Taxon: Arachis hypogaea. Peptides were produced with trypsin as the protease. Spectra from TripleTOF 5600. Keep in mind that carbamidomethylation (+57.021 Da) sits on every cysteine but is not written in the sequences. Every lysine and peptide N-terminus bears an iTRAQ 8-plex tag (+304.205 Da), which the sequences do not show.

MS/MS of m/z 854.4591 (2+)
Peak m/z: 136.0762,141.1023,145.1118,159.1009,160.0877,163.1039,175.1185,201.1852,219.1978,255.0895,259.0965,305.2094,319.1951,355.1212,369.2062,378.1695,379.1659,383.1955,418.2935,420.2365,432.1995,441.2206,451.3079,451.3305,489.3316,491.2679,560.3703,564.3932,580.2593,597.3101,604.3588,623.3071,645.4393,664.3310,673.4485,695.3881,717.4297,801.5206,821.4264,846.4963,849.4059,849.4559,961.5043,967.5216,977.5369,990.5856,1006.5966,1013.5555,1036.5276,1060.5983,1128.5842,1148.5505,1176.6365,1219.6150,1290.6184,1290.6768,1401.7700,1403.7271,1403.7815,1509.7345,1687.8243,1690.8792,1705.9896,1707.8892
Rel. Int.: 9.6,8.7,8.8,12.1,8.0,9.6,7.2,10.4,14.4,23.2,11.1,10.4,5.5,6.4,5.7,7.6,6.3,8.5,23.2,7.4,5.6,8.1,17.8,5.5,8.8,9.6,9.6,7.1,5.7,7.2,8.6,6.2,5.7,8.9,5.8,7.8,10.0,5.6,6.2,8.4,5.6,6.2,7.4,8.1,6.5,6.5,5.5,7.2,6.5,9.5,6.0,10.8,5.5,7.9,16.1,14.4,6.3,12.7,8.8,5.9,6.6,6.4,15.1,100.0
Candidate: LAALQNEFENVR
Conf.: 0.99
Lower-ranked matches: none
Mods: only the fixed ones
Molecular formula: C68[13C]7H122N21[15N]O23
Calculated mass: 1706.9258 Da
Ions assigned: b1 = 418.2935 | y11 = 1290.6184 | y9 = 1148.5505 | intact tag = 305.2094 | b3 = 560.3703 | y5 = 664.3310 | b2 = 489.3316 | y10 = 1219.6150 | y1 = 175.1185 | b4 = 673.4485 | b5 = 801.5206